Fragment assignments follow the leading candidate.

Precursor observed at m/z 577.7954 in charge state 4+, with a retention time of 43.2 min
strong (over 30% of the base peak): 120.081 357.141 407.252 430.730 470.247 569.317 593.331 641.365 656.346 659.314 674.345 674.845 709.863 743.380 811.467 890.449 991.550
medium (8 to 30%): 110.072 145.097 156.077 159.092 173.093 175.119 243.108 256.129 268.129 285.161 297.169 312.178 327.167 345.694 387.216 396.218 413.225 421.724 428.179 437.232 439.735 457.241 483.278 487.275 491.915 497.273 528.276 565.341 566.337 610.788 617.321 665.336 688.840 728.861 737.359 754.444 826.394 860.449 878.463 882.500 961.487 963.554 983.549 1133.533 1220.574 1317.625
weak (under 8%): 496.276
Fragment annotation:
mz,ion
175.119,y1 +R
312.178,y2 +H
413.225,y3 +T
470.247,y4 +G
569.317,y5 +V
285.161,y5 2+
656.346,y6 +S
743.380,y7 +S
890.449,y8 +F
961.487,y9 +A
1133.533,y11 +GD
1220.574,y12 +S
610.788,y12 2+
1317.625,y13 +P
659.314,y13 2+
407.252,b3 +RLH
593.331,b4 +W
297.169,b4 2+
345.694,b5 2+ +P
396.218,b6 2+ +T
878.463,b7 +S
439.735,b7 2+
991.550,b8 +L
496.276,b8 2+
674.345,b12 2+
709.863,b13 2+ +A
387.216,b6-H2O 2+
860.449,b7-H2O
430.730,b7-H2O 2+
487.275,b8-H2O 2+
665.336,b12-H2O 2+
963.554,a8
357.141,internal-PSGD
428.179,internal-PSGDA
437.232,internal-LHW
110.072,imm(H)
120.081,imm(F)
159.092,imm(W)
674.845,b12 2+ iso1
Suggested sequence: RLHWPTSLPSGDAFSSVGTHR - very strong
Molecular formula: C102H154N32O30
Theoretical neutral mass: 2307.1509 Da
Error: +0.7 ppm
Explained intensity: 73%
Bonds covered: 17 of 20
Protein: Ceramide transfer protein (CERT1, Q9Y5P4)
Location: 346-366
Taxon: Homo sapiens
Precursor neutral mass: 2307.152 Da
Stretches of unproven order: R1-H3, G11-D12
Likely also present: ATTAGILATLSH (2+), giving y1 156.077, b2 173.093, y2 243.108, y4 457.241, y5 528.276, y6 641.365, y7 754.444, y8 811.467, y9 882.500, y10 983.549

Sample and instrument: Origin (species): Homo sapiens. Fragmentation type: HCD.